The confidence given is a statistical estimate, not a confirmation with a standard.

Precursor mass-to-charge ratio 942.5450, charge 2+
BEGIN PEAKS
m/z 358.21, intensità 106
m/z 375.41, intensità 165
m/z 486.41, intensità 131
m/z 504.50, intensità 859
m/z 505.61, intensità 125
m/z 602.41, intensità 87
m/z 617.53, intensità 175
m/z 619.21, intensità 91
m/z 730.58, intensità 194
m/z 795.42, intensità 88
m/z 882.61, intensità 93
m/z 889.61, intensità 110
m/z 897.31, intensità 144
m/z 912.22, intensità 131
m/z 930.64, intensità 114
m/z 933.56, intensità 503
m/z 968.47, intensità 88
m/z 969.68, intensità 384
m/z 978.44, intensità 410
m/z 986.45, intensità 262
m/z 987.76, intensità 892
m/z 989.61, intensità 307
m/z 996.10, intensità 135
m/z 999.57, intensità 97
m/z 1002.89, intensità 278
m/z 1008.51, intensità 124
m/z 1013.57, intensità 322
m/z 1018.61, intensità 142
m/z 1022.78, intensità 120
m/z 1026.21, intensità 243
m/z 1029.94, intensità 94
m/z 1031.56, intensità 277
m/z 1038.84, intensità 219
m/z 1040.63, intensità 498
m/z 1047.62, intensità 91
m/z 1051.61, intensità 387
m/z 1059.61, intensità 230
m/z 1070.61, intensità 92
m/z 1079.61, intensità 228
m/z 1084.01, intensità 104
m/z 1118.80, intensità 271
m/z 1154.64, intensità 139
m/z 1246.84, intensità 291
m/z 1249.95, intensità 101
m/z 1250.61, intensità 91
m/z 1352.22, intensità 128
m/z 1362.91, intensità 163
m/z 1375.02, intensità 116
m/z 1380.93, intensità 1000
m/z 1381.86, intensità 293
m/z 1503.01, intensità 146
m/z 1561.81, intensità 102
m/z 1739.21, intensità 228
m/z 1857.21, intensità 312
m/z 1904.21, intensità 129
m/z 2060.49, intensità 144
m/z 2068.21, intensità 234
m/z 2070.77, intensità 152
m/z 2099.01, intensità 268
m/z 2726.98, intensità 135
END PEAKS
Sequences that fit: {"APILDGAQMGSLLIPFIK": "high"}
PTMs: none
Calculated mass: 1883.0590 Da
Mass error: +8.7 ppm
Matched intensity: 39%
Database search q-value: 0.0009
Protein: Sulfite reductase, dissimilatory-type, subunit alpha (dsrA, A0A975GFS2)
Taxon: Desulfonema limicola
Peak assignments: y4 at 504.50, y5 at 617.53, y6 at 730.58, y8 at 930.64, y9 at 987.76, y10 at 1118.80, y11 at 1246.84, y13 at 1375.02, b12 at 1154.64, b14 at 1380.93, y4-18 at 486.41, b14-18 at 1362.91, precursor-18^2+ at 933.56, y4 M+1 at 505.61, b14 M+1 at 1381.86

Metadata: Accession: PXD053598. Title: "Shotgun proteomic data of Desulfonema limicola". This sample is of Desulfonema limicola str. Jadebusen origin. Experimental condition: strain: Jadebusen; material: cells; extract: whole-cell urea/thiourea lysate, tryptic in-solution digest (shotgun). Peptides were produced with trypsin as the protease. Analysis was carried out on Bruker Daltonics amaZon series. Fragment masses are of low resolution, good to about 0.5 m/z.